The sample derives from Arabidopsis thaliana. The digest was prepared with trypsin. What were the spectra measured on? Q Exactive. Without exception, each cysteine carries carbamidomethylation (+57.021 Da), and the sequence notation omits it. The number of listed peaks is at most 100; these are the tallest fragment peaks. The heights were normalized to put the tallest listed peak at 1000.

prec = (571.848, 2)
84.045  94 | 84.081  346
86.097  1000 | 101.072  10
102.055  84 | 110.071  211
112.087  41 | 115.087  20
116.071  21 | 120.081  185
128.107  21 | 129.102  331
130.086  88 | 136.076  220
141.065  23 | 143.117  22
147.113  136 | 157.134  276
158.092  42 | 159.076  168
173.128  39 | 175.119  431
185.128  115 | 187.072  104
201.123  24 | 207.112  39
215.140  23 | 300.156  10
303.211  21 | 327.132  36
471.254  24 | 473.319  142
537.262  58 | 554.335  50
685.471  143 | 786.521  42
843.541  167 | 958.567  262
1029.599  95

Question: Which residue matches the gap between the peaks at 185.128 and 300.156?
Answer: For a gap of 115.028, the match is aspartate (D), with residue mass 115.027.

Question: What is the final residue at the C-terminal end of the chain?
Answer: It is arginine (R).

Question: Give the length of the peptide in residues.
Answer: It contains 11 residues.

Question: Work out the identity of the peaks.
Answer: 175.119 y1, 303.211 y2, 473.319 y4, 685.471 y6, 786.521 y7, 843.541 y8, 958.567 y9, 1029.599 y10, 185.128 b2, 300.156 b3, 158.092 y1-NH3, 157.134 a2, 141.065 internal-GT-H2O, 159.076 internal-GT, 187.072 internal-AD, 215.140 internal-TL, 84.081 immonium K-NH3, 86.097 immonium L/I, 112.087 immonium R-NH3

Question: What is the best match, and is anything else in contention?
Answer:
1. LADGTLVAVKR, probability 0.99

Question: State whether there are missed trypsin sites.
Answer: Yes: after K10 (1 in all).